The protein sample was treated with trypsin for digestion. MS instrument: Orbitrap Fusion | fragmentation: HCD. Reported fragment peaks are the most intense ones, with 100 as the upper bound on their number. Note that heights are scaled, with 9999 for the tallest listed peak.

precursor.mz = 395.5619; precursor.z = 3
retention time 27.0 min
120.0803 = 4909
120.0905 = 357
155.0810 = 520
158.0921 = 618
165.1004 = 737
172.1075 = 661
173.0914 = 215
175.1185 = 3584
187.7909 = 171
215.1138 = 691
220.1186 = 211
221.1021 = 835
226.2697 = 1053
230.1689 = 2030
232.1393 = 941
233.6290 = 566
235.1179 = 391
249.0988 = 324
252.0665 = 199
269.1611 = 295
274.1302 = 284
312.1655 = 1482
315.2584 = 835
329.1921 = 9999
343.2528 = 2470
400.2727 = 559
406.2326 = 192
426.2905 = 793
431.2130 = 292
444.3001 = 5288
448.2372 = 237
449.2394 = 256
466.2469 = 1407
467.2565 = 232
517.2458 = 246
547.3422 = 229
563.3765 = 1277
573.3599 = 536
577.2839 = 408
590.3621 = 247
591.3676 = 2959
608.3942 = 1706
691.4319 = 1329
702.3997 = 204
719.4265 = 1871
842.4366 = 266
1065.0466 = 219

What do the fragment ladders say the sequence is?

Precursor at m/z 395.5619 and 3+, hence neutral mass 1183.664 Da.

For the y series, read from the C-terminus and start from water plus a proton (19.018):
y1 175.1185: +156.1007 = R
y2 232.1393: +57.0208 = G
y3 329.1921: +97.0528 = P
y4 466.2469: +137.0548 = H
Spacing between the final y ion and MH+: 718.42 = a gap that this step does not resolve

Series: b; read from: N-terminus; start: a proton (1.007):
b1 343.2528: +342.2455 = L/I with the terminal +229.16
b2 444.3001: +101.0473 = T
b3 591.3676: +147.0675 = F
b4 719.4265: +128.0589 = Q

Spectrum assigned to [+229.1629]-ITFQHPGR (calc. 1183.666 Da). These steps cannot tell L from I.

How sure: secure, 99%
Peak annotations: y1 = 175.1185 | y2 = 232.1393 | y3 = 329.1921 | y3^2 = 165.1004 | y4 = 466.2469 | y4^2 = 233.6290 | b1 = 343.2528 | b2 = 444.3001 | b3 = 591.3676 | b4 = 719.4265 | y1-NH3 = 158.0921 | y2-NH3 = 215.1138 | y3-NH3 = 312.1655 | y4-H2O = 448.2372 | y5-NH3 = 577.2839 | b2-H2O = 426.2905 | b3-H2O = 573.3599 | b4-NH3 = 702.3997 | a1 = 315.2584 | a3 = 563.3765 | a4 = 691.4319 | internal-PG = 155.0810 | internal-HP = 235.1179 | immonium F = 120.0803 | whole tag = 230.1689